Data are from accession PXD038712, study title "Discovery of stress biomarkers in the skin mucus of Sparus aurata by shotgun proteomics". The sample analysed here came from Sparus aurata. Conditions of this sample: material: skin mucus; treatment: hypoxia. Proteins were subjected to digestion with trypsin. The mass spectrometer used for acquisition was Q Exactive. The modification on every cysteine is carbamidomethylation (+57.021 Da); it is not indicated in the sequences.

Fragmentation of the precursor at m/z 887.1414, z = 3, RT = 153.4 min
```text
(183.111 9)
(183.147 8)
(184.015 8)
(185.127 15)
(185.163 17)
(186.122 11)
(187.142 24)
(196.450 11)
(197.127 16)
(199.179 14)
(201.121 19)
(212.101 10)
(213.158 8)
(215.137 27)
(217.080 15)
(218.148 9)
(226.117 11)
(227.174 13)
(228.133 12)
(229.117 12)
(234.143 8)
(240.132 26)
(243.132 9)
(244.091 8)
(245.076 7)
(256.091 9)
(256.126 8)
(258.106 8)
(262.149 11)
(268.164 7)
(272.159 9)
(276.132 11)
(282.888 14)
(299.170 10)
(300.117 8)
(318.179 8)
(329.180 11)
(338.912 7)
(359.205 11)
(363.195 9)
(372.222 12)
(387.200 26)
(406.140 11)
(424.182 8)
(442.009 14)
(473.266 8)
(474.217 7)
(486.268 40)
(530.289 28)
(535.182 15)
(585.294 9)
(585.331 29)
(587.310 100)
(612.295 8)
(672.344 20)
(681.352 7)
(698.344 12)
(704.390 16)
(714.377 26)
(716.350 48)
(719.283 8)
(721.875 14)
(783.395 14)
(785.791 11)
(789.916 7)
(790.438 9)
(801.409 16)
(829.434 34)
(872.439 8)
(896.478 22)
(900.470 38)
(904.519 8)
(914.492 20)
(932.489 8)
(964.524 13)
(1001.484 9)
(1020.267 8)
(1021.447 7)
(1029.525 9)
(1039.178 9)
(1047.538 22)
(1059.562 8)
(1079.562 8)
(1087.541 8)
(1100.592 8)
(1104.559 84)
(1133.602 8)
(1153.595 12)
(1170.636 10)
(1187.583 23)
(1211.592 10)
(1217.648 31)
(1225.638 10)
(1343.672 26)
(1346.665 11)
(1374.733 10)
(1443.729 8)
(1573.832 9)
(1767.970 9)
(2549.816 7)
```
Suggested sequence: PAAFVVESIGTDVGVLGFAIEGPSQAK [99%]
Modified residues: none | Formula: C121H191N29O38 | Calculated mass: 2658.3905 Da | Bond coverage: 18 of 26 | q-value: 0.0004 | Species: Sparus aurata
What each peak is: {"185.127": "int AI", "185.163": "int VL-CO", "201.121": "y2-NH3", "213.158": "int VL", "215.137": "int IE-CO", "217.080": "int ES", "218.148": "y2", "229.117": "int VE", "240.132": "b3", "243.132": "int IE", "272.159": "int IGT", "276.132": "int GFA", "318.179": "int AFV", "329.180": "y3-NH3", "359.205": "a4", "387.200": "b4", "486.268": "b5", "530.289": "y5", "585.331": "b6", "587.310": "y6", "698.344": "y7-H2O", "714.377": "b7", "716.350": "y7", "783.395": "b8-H2O", "801.409": "b8", "829.434": "y8", "896.478": "b9-H2O", "900.470": "y9", "914.492": "b9", "1029.525": "y10-H2O", "1047.538": "y10", "1087.541": "y11-NH3", "1104.559": "y11", "1187.583": "b12", "1217.648": "y12", "1343.672": "b14"}